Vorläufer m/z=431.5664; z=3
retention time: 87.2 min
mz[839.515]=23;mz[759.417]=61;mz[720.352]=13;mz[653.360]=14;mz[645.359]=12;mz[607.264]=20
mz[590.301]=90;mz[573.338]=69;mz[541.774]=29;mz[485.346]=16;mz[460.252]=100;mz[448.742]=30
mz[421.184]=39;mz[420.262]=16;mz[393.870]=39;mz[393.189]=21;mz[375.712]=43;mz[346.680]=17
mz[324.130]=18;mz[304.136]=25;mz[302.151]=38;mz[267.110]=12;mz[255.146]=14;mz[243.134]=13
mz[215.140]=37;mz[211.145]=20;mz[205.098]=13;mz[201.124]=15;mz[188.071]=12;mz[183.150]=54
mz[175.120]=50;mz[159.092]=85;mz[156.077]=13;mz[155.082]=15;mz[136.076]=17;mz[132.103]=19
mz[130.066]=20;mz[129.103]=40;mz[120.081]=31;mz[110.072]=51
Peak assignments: 175.120 = y1 +R; 460.252 = y4 +GLD; 573.338 = y5 +L; 759.417 = y6 +W; 448.742 = y7^2 +H; 541.774 = y9^2 +GE; 590.301 = y10^2 +P; 393.870 = y10^3; 211.145 = b2 +LP; 720.352 = b6; 183.150 = a2; 155.082 = internal PG; 267.110 = internal EH; 324.130 = internal GEH; 421.184 = internal PGEH; 607.264 = internal PGEHW; 110.072 = imm(H); 159.092 = imm(W)
Interpretation: LPGEHWLGLDR (very high)
Elemental formula: C59H89N17O16
Calculated mass: 1291.6673 Da
Explained intensity: 63%
From protein: Fibrinogen C-terminal domain-containing protein (NEMVEDRAFT_v1g123220, A7SLX6)
Residues: 39-49
Protein's organism: Nematostella vectensis
Measured neutral mass: 1291.677 Da
Order not fixed by the main ion series: G3-E4, G8-D10

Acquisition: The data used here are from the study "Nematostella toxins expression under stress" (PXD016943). Origin (species): Nematostella vectensis. Sample details: material: whole polyps (3 females pooled); strain: North Carolina population; treatment: control (20 °C, normal conditions). Proteins were cut into peptides with trypsin. MS instrument: Q Exactive | fragmentation: HCD.